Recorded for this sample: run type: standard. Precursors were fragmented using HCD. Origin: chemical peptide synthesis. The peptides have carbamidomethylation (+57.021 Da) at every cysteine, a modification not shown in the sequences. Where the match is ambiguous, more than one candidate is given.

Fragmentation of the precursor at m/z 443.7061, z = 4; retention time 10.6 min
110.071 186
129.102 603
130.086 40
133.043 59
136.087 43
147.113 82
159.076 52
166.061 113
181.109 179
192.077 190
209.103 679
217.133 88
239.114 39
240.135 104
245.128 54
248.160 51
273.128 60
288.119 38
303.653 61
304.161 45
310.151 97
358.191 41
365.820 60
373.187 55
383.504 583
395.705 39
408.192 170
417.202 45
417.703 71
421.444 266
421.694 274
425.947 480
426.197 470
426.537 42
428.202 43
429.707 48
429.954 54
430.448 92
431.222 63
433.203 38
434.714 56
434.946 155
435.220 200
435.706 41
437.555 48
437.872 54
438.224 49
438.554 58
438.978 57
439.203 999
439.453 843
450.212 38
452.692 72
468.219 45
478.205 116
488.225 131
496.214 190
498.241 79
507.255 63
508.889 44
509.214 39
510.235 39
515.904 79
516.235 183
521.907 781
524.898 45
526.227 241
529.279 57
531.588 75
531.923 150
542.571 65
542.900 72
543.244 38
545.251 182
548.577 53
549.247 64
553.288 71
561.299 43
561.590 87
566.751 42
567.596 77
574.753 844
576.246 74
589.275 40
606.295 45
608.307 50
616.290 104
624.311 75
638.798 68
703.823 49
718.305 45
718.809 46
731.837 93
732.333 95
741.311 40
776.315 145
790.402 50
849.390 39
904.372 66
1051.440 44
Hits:
#1 AHTGEKPFQCAHCTK - 99%
Mods: only the fixed ones; Molecular formula: C74H114N24O23S2; Calculated mass: 1770.7930 Da; Precursor error: +1.3 ppm; Backbone bonds with an ion: 13 of 14; Neutral mass: 1770.795 Da; Order taken from the database: G4-E5
Matched peaks: {"147.113": "y1", "248.160": "y2", "408.192": "y3", "545.251": "y4", "273.128": "y4^2", "616.290": "y5", "776.315": "y6", "904.372": "y7", "452.692": "y7^2", "1051.440": "y8", "526.227": "y8^2", "574.753": "y9^2", "383.504": "y9^3", "638.798": "y10^2", "426.197": "y10^3", "731.837": "y12^2", "488.225": "y12^3", "521.907": "y13^3", "567.596": "y14^3", "425.947": "y14^4", "209.103": "b2", "310.151": "b3", "496.214": "b5", "624.311": "b6", "434.714": "b8^2", "508.889": "b13^3", "542.571": "b14^3", "129.102": "y1-18", "130.086": "y1-17", "478.205": "b5-18", "606.295": "b6-18", "303.653": "b6-18^2", "181.109": "a2", "468.219": "a5", "439.203": "prec-18^4", "439.453": "prec-17^4", "159.076": "internal-TG", "217.133": "internal-PF-28", "239.114": "internal-HT", "245.128": "internal-PF", "288.119": "internal-TGE", "373.187": "internal-PFQ", "741.311": "internal-PFQCAH", "110.071": "imm(H)", "133.043": "imm(C(cam))", "732.333": "y12^2 isotope"}